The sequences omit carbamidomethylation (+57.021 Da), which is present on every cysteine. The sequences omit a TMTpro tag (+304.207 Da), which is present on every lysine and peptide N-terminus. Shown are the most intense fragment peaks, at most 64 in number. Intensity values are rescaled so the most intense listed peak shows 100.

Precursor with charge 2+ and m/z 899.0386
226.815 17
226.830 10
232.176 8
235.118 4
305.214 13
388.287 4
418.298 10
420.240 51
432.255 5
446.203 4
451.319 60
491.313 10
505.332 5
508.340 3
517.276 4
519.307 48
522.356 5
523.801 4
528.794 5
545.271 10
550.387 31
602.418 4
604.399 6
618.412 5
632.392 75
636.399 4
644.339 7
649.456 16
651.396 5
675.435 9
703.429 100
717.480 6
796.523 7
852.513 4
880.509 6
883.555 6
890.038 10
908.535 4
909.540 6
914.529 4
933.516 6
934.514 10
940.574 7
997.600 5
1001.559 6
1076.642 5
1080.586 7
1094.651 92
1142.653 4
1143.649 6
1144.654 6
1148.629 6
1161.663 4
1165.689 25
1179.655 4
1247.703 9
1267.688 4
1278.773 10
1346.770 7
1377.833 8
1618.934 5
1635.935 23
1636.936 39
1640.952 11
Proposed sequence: DVLAPGGSFVVK 99%
Elemental formula: C71[13C]14H139N15[15N]4O22; Theoretical neutral mass: 1796.0693 Da; Precursor error: -3.7 ppm; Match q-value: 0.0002; Neutral mass: 1796.063 Da; Residues whose order the peaks leave open: none
Marked peaks:
ion	m/z
tag ion	305.214
b1	420.240
int(PGGSF)	446.203
y1	451.319
a2	491.313
b2	519.307
int(PGGSFV)	545.271
y2	550.387
a3	604.399
b3	632.392
y3	649.456
a4	675.435
b4	703.429
y4	796.523
y5	883.555
prec-H2O²⁺	890.038
b7	914.529
y6	940.574
y7	997.600
b8	1001.559
y8-H2O	1076.642
y8	1094.651
b9	1148.629
y9	1165.689
b10	1247.703
y10	1278.773
b11	1346.770
y11	1377.833

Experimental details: The digest was prepared with trypsin. The instrument was Orbitrap Fusion Lumos.